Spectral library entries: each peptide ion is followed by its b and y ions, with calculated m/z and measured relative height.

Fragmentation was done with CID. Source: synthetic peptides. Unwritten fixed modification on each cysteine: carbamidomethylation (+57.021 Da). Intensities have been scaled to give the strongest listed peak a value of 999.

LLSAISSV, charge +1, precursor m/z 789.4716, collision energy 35
[227.18,40] [b2] [292.15,30] [y3] [314.21,50] [b3] [385.24,669] [b4] [405.23,190] [y4]
[476.27,80] [y5] [498.33,999] [b5] [563.30,180] [y6] [585.36,460] [b6] [672.39,649] [b7]
[676.39,50] [y7]

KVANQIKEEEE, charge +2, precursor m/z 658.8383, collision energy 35
[277.10,77] [y2] [299.21,38] [b3] [332.15,77] [y5(2+)] [388.69,115] [y6(2+)] [413.25,38] [b4]
[456.27,38] [b8(2+)] [520.79,115] [b9(2+)] [535.19,77] [y4] [541.31,115] [b5] [545.26,77] [y9(2+)]
[585.31,999] [b10(2+)] [594.79,230] [y10(2+)] [776.37,192] [y6] [782.49,192] [b7] [904.43,115] [y7]
[911.53,154] [b8] [1018.47,115] [y8] [1040.57,269] [b9] [1089.51,346] [y9] [1169.62,115] [b10]
[1188.57,192] [y10]

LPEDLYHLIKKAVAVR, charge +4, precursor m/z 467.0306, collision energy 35
[322.22,10] [y6(2+)] [345.22,10] [y3] [378.92,20] [y10(3+)] [434.71,20] [b7(2+)] [442.81,20] [y8(2+)]
[444.29,20] [y4] [450.93,50] [b11(3+)] [455.21,10] [b4] [499.35,20] [y9(2+)] [507.63,10] [b13(3+)]
[509.31,20] [y13(3+)] [515.33,30] [y5] [552.33,180] [y14(3+)] [567.88,10] [y10(2+)] [568.30,10] [b5]
[584.68,999] [y15(3+)] [649.41,10] [y11(2+)] [763.46,30] [y13(2+)]

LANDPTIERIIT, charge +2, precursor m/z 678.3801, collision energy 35
[233.15,20] [y2] [299.17,60] [b3] [414.20,130] [b4] [471.78,40] [y8(2+)] [502.33,50] [y4]
[505.77,60] [b9(2+)] [511.25,10] [b5] [529.30,10] [y9(2+)] [562.31,480] [b10(2+)] [612.30,30] [b6]
[618.85,999] [b11(2+)] [621.84,40] [y11(2+)] [631.38,90] [y5] [725.38,50] [b7] [744.46,20] [y6]
[845.51,20] [y7] [854.43,30] [b8] [942.56,430] [y8] [1010.53,60] [b9] [1057.59,200] [y9]
[1123.61,180] [b10]

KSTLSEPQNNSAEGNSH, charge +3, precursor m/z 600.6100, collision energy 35
[216.13,11] [b2] [243.11,32] [y2] [307.63,21] [y6(2+)] [317.18,21] [b3] [323.67,11] [b6(2+)]
[351.15,32] [y7(2+)] [357.15,32] [y3] [372.20,21] [b7(2+)] [408.17,85] [y8(2+)] [414.17,510] [y4]
[430.27,170] [b4] [436.23,128] [b8(2+)] [465.19,181] [y9(2+)] [493.25,287] [b9(2+)] [517.30,138] [b5]
[529.22,11] [y10(2+)] [543.22,744] [y5] [550.27,712] [b10(2+)] [577.74,999] [y11(2+)] [614.25,924] [y6]
[629.31,287] [b12(2+)] [642.27,85] [y12(2+)] [646.34,893] [b6] [685.78,340] [y13(2+)] [693.83,489] [b13(2+)]
[701.28,531] [y7] [722.34,53] [b14(2+)] [742.32,42] [y14(2+)] [743.39,53] [b7] [779.36,53] [b15(2+)]
[792.85,21] [y15(2+)] [815.33,234] [y8] [822.88,32] [b16(2+)] [836.36,32] [y16(2+)] [871.45,308] [b8]
[929.37,159] [y9] [985.49,138] [b9] [1099.54,42] [b10]

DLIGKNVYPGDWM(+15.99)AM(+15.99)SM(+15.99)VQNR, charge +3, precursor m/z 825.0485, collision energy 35
[289.16,40] [y2] [342.20,10] [b3] [399.22,20] [b4] [417.22,100] [y3] [452.25,10] [b8(2+)]
[484.72,30] [y8(2+)] [516.29,90] [y4] [527.32,10] [b5] [558.24,30] [y9(2+)] [651.28,80] [y10(2+)]
[663.32,30] [y5] [679.84,20] [b12(2+)] [708.79,20] [y11(2+)] [737.30,10] [y12(2+)] [740.43,160] [b7]
[750.36,120] [y6] [753.36,110] [b13(2+)] [785.83,999] [y13(2+)] [788.88,60] [b14(2+)] [862.39,50] [b15(2+)]
[867.36,280] [y14(2+)] [897.39,50] [y7] [903.49,559] [b8] [905.91,90] [b16(2+)] [968.43,100] [y8]
[979.43,70] [b17(2+)] [1028.96,130] [b18(2+)] [1037.96,10] [y17(2+)] [1057.57,30] [b10] [1066.47,90] [y18(2+)]
[1092.99,50] [b19(2+)] [1115.46,40] [y9] [1123.01,10] [y19(2+)] [1150.01,60] [b20(2+)] [1172.59,50] [b11]
[1358.67,10] [b12] [1505.71,10] [b13]

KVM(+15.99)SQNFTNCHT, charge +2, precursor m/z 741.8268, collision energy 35
[257.12,166] [y2] [375.21,100] [b3] [417.16,200] [y3] [462.24,67] [b4] [476.73,33] [b8(2+)]
[531.20,300] [y4] [533.75,67] [b9(2+)] [590.30,133] [b5] [613.77,366] [b10(2+)] [628.25,266] [y10(2+)]
[632.25,599] [y5] [677.78,333] [y11(2+)] [682.30,999] [b11(2+)] [704.34,166] [b6] [779.31,400] [y6]
[851.41,300] [b7] [893.36,500] [y7] [952.46,266] [b8] [1021.42,100] [y8] [1066.50,400] [b9]
[1108.45,566] [y9] [1226.53,566] [b10] [1255.48,333] [y10] [1354.55,133] [y11]

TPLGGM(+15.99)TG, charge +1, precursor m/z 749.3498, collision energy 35
[312.19,234] [b3] [369.21,170] [b4] [381.14,64] [y4] [426.23,276] [b5] [438.17,383] [y5]
[551.25,829] [y6] [573.27,574] [b6] [648.30,701] [y7] [674.32,999] [b7]

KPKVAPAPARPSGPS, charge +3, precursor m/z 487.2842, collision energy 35
[203.10,30] [y2] [311.21,60] [b6(2+)] [347.16,659] [y4] [384.70,999] [y8(2+)] [395.25,100] [b8(2+)]
[420.22,20] [y9(2+)] [430.77,30] [b9(2+)] [444.21,60] [y5] [468.75,60] [y10(2+)] [504.27,10] [y11(2+)]
[508.82,130] [b10(2+)] [524.36,60] [b5] [600.31,70] [y6] [617.85,20] [y13(2+)] [621.41,60] [b6]
[629.37,450] [b13(2+)] [666.38,90] [y14(2+)] [671.35,80] [y7] [692.45,529] [b7] [768.40,410] [y8]
[839.44,20] [y9]

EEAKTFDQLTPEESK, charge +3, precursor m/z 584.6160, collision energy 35
[234.14,74] [y2] [295.15,296] [y5(2+)] [345.67,296] [y6(2+)] [363.19,74] [y3] [402.21,74] [y7(2+)]
[411.19,37] [b7(2+)] [458.22,74] [b4] [466.24,296] [y8(2+)] [475.22,74] [b8(2+)] [492.23,185] [y4]
[523.75,148] [y9(2+)] [531.76,111] [b9(2+)] [559.27,111] [b5] [589.28,703] [y5] [647.81,37] [y11(2+)]
[690.33,999] [y6] [711.86,74] [y12(2+)] [747.38,185] [y13(2+)] [803.41,370] [y7] [931.47,592] [y8]
[1046.50,37] [y9]

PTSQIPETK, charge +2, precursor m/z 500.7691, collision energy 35
[147.11,10] [y1] [199.11,220] [b2] [248.16,450] [y2] [286.14,40] [b3] [294.17,20] [y5(2+)]
[377.20,40] [y3] [401.72,10] [y7(2+)] [414.20,230] [b4] [452.24,30] [y8(2+)] [474.26,999] [y4]
[527.28,420] [b5] [587.34,210] [y5] [624.34,30] [b6] [715.40,90] [y6] [753.38,420] [b7]
[802.43,979] [y7] [854.43,70] [b8] [903.48,280] [y8]